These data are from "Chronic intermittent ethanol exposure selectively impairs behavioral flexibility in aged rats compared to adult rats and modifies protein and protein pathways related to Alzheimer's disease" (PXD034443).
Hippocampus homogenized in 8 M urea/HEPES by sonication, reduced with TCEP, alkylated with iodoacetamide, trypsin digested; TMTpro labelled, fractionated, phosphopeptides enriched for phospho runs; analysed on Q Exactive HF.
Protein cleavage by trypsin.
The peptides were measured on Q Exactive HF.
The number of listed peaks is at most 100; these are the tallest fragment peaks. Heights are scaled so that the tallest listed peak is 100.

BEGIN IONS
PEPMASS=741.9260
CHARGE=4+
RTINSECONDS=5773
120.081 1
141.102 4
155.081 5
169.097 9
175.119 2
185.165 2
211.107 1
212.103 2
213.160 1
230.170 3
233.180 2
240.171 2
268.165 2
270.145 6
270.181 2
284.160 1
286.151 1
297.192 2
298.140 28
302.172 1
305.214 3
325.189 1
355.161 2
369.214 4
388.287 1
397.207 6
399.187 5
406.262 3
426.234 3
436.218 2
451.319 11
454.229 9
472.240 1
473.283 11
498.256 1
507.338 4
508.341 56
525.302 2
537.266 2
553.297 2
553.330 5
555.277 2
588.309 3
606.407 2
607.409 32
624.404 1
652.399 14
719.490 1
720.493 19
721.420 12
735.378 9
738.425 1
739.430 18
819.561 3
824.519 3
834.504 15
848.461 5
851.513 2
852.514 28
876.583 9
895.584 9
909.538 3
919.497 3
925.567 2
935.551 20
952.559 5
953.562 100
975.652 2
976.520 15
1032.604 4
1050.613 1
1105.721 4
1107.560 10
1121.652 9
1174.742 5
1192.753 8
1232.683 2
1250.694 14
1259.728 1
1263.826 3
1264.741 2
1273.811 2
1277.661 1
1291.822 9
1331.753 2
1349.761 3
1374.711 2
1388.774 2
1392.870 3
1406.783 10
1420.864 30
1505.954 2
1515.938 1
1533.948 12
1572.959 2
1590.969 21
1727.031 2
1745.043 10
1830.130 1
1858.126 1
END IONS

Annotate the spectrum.
y1 175.119, y4 473.283, y5 588.309, y6 735.378, y7 848.461, y8 919.497, y9 976.520, y10 1107.560, y12 1277.661, y13 1374.711, b1 406.262, b3 895.584, b5 1105.721, b6 1192.753, b7 1291.822, b8 1420.864, b9 1533.948, b10 1590.969, b12 1745.043, b13 1858.126, b21(2+) 1331.753, y2-NH3 286.151, b6-H2O 1174.742, b7-H2O 1273.811, b9-H2O 1515.938, b10-H2O 1572.959, b12-H2O 1727.031, b16-NH3(2+) 1050.613, a7 1263.826, a8 1392.870, a9 1505.954, a13 1830.130, internal GPG 212.103, internal LGP 268.165, internal LGPG 325.189, internal ELGP 397.207, immonium F 120.081, tag ion 305.214

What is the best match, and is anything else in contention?
* (tmtpro)-TGK(tmtpro)PLSVELGPGIMGAIFDGIQR - 0.99